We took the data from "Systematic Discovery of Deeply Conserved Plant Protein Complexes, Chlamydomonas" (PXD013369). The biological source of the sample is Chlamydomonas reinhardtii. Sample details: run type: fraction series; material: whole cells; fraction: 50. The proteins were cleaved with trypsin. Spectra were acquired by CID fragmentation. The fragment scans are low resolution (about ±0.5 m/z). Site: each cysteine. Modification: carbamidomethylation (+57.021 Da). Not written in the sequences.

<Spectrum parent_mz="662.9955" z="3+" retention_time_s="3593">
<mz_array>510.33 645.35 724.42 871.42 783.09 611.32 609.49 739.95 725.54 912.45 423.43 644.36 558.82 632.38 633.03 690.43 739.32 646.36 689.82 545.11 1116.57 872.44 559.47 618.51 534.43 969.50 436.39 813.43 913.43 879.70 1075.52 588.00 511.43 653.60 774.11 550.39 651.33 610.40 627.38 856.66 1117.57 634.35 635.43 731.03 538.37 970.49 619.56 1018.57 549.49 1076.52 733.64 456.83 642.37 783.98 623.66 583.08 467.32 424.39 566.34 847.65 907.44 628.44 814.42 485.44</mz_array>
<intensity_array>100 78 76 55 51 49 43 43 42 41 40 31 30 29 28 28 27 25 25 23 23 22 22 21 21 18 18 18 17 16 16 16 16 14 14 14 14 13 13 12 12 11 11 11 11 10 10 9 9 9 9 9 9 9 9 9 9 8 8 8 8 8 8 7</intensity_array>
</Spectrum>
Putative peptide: NDYVHALVGFFDVSFTR (almost certain)
Molecular formula: C93H131N23O26
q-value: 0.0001
From protein: Protein arginine N-methyltransferase 1 (PRMT1, A8IEF3)
Position in protein: 252-268
Observed mass: 1985.965 Da
Order taken from the database: N1-D2, Y3-A6, T16-R17
Identified fragments: 423.43 -> y3 | 424.39 -> y3 iso1 | 436.39 -> y7++ | 456.83 -> b8++ | 485.44 -> b9++ | 510.33 -> y4 | 511.43 -> y4 iso1 | 538.37 -> y9++ | 558.82 -> b10++ | 588.00 -> y10++ | 609.49 -> y5 | 610.40 -> y5 iso1 | 611.32 -> b5-H2O | 632.38 -> b11++ | 644.36 -> y11++ | 689.82 -> b12++ | 724.42 -> y6 | 725.54 -> y6 iso1 | 783.09 -> b14++ | 813.43 -> b7 | 814.42 -> b7 iso1 | 847.65 -> b15-H2O++ | 856.66 -> b15++ | 871.42 -> y7 | 872.44 -> y7 iso1 | 879.70 -> y15++ | 912.45 -> b8 | 913.43 -> b8 iso1 | 969.50 -> b9 | 970.49 -> b9 iso1 | 1018.57 -> y8 | 1075.52 -> y9 | 1076.52 -> y9 iso1 | 1116.57 -> b10 | 1117.57 -> b10 iso1